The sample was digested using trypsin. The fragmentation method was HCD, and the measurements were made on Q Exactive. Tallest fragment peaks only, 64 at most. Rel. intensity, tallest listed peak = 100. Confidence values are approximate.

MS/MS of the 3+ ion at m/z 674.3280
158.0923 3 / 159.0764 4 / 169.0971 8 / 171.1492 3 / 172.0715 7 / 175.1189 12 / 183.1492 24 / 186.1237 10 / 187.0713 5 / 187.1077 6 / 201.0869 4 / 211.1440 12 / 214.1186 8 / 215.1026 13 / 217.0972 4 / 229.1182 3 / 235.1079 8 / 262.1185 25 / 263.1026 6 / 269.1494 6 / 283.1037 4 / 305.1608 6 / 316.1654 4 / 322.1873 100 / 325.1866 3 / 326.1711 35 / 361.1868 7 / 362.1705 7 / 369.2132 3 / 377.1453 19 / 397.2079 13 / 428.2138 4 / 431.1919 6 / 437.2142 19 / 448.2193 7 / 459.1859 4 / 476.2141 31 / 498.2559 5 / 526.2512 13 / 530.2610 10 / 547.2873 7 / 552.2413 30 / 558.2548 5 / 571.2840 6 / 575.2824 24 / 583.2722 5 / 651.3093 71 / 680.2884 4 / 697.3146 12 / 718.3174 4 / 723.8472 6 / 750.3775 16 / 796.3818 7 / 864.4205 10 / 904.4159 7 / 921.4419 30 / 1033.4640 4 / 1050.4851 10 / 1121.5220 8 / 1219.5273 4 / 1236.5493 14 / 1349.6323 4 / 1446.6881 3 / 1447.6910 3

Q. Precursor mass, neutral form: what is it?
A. 2019.962 Da, obtained as 3 × (m/z − 1.00728).

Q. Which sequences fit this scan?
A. VDFNVPLDAEGNVVDDFR
Probability: 99%

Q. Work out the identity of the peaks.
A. 158.0923 = y1-17; 159.0764 = int DA-28; 172.0715 = int GN; 175.1189 = y1; 183.1492 = int PL-28; 186.1237 = int NV-28; 187.0713 = int DA; 187.1077 = a2; 201.0869 = int AE; 211.1440 = int PL; 214.1186 = int NV; 215.1026 = b2; 229.1182 = int LD; 235.1079 = int DF-28; 262.1185 = int FN; 263.1026 = int DF; 305.1608 = y2-17; 322.1873 = y2; 326.1711 = int PLD; 361.1868 = int FNV; 362.1705 = b3; 377.1453 = int DFN; 397.2079 = int PLDA; 428.2138 = int NVVD; 437.2142 = y3; 448.2193 = a4; 459.1859 = b4-17; 476.2141 = b4; 526.2512 = int PLDAE; 547.2873 = a5; 552.2413 = y4; 558.2548 = b5-17; 575.2824 = b5; 583.2722 = int PLDAEG; 651.3093 = y5; 723.8472 = y13^2+; 750.3775 = y6; 864.4205 = y7; 904.4159 = y8-17; 921.4419 = y8; 1033.4640 = y9-17; 1050.4851 = y9; 1121.5220 = y10; 1219.5273 = y11-17; 1236.5493 = y11; 1349.6323 = y12; 1446.6881 = y13; 1447.6910 = y13 isotope

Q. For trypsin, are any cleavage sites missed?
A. None were missed.